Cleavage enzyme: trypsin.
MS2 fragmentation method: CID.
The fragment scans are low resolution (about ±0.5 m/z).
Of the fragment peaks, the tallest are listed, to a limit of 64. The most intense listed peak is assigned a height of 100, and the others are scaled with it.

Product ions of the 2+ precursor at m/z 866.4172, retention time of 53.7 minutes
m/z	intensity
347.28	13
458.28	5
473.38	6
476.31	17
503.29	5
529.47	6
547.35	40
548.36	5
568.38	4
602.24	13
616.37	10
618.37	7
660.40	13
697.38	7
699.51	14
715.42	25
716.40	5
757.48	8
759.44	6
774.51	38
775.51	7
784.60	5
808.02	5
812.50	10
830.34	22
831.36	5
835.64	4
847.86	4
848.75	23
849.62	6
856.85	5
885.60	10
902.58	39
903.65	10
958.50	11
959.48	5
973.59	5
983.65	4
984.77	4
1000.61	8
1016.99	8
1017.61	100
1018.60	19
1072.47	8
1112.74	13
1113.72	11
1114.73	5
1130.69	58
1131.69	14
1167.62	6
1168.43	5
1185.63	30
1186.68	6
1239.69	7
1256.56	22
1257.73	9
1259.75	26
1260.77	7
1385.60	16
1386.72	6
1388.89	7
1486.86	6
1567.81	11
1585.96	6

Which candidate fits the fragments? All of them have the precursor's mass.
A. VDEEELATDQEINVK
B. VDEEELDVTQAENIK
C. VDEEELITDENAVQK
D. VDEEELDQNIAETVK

D, peptide VDEEELDQNIAETVK.

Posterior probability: 99%
Peaks accounted for: 347.28 (y3), 458.28 (y4-H2O), 473.38 (b4), 476.31 (y4), 529.47 (y5-H2O), 547.35 (y5), 548.36 (y5 iso1), 602.24 (b5), 660.40 (y6), 697.38 (b6-H2O), 715.42 (b6), 716.40 (b6 iso1), 757.48 (y7-NH3), 759.44 (y13 2+), 774.51 (y7), 775.51 (y7 iso1), 808.02 (y14-H2O 2+), 812.50 (b7-H2O), 830.34 (b7), 831.36 (b7 iso1), 885.60 (y8-NH3), 902.58 (y8), 903.65 (y8 iso1), 958.50 (b8), 959.48 (b8 iso1), 1000.61 (y9-NH3), 1017.61 (y9), 1018.60 (y9 iso1), 1072.47 (b9), 1112.74 (y10-H2O), 1113.72 (y10-H2O iso1), 1130.69 (y10), 1131.69 (y10 iso1), 1167.62 (b10-H2O), 1168.43 (b10-H2O iso1), 1185.63 (b10), 1186.68 (b10 iso1), 1239.69 (b11-NH3), 1256.56 (b11), 1257.73 (b11 iso1), 1259.75 (y11), 1260.77 (y11 iso1), 1385.60 (b12), 1386.72 (b12 iso1), 1388.89 (y12), 1486.86 (b13), 1567.81 (b14-H2O)